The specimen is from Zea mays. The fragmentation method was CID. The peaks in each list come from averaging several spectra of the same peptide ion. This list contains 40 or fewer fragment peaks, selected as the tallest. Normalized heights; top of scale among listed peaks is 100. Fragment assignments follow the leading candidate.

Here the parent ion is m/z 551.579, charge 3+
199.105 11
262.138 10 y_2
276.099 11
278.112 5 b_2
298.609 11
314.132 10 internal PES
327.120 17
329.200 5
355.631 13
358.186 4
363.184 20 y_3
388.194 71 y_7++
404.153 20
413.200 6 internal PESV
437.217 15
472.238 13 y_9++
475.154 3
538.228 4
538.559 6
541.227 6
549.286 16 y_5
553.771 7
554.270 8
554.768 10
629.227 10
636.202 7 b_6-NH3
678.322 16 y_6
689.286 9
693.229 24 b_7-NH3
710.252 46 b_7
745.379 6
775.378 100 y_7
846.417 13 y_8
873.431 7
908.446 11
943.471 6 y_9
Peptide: YNM(ox)GNGGPAPESVTDK
Match confidence: very high, 99%
Chemical formula: C68H105N19O27S | Calculated mass: 1651.7148 Da | Share of listed intensity explained: 65%